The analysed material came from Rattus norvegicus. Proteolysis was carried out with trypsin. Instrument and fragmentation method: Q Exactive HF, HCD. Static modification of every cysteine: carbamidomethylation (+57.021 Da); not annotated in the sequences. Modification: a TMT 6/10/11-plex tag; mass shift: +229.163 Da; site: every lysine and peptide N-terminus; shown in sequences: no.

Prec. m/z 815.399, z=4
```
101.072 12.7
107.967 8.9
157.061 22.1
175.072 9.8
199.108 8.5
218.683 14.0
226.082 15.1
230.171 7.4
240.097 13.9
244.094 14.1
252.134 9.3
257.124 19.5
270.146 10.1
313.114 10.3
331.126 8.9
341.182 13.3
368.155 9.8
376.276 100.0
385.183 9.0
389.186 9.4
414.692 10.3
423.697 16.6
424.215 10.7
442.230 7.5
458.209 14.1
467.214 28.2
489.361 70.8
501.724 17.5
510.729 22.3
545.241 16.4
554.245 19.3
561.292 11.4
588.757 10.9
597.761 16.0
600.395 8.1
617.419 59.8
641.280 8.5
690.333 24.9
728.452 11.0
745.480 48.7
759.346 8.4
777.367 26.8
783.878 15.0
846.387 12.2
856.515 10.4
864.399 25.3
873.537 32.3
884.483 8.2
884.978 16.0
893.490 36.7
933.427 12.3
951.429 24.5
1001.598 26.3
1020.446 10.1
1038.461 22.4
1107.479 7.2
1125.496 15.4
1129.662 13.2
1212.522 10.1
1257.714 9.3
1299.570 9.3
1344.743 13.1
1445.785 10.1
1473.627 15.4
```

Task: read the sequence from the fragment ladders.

Converting the precursor at m/z 815.399 (4+) to neutral mass gives 3257.567 Da.

y fragments, read from the C-terminus, starting with one water and one proton (19.018):
y1 376.276: +357.258 = K(+229.16)
y2 489.361: +113.085 = L/I
y3 617.419: +128.058 = Q
y4 745.480: +128.061 = Q
y5 873.537: +128.057 = Q
y6 1001.598: +128.061 = Q
y7 1129.662: +128.064 = Q
y8 1257.714: +128.052 = Q
y9 1344.743: +87.029 = S
y10 1445.785: +101.042 = T
Delta (MH+ - last y): 1812.79 = a gap of unknown composition

b ladder from the N-terminus, baseline proton = 1.007:
b(n) 561.292: +560.285 = a gap of unknown composition
b(n) 690.333: +129.041 = E
b(n) 777.367: +87.034 = S
b(n) 864.399: +87.032 = S
b(n) 951.429: +87.030 = S
b(n) 1038.461: +87.032 = S
b(n) 1125.496: +87.035 = S
b(n) 1212.522: +87.026 = S
b(n) 1299.570: +87.048 = S
b(n) 1473.627: +174.057 = a mass that would fit S + S

Joining the ladders at b 1473.627 and y 1445.785: 340.17 = a gap of unknown composition

These steps get as far as [560.285 Da]ESSSSSSS[174.057 Da][340.17 Da]TSQQQQQQLK, leaving the gaps open. L stands for leucine or isoleucine, which have the same mass.

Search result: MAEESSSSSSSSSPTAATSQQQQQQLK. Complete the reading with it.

560.285 = [TMT6plex]-MAE (calculated 560.283)
174.057 = SS (calculated 174.064)
340.17 = PTAA (calculated 340.175)
Total: 3257.572 Da calculated, 3257.567 Da from the precursor.

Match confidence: 0.99
Assignments: 101.072 Q immonium; 157.061 int. SS-H2O; 175.072 int. SS; 199.108 int. PT; 230.171 whole tag; 252.134 int. PTA-H2O; 257.124 int. QQ; 270.146 int. PTA; 341.182 int. PTAA; 376.276 y1; 385.183 int. QQQ; 442.230 int. PTAAT; 489.361 y2; 561.292 b3; 600.395 y3-NH3; 617.419 y3; 690.333 b4; 728.452 y4-NH3; 745.480 y4; 777.367 b5; 846.387 b6-H2O; 856.515 y5-NH3; 864.399 b6; 873.537 y5; 884.483 y14-H2O²⁺; 884.978 y14-NH3²⁺; 893.490 y14²⁺; 933.427 b7-H2O; 951.429 b7; 1001.598 y6; 1020.446 b8-H2O; 1038.461 b8; 1107.479 b9-H2O; 1125.496 b9; 1129.662 y7; 1212.522 b10; 1257.714 y8; 1299.570 b11; 1344.743 y9; 1445.785 y10; 1473.627 b13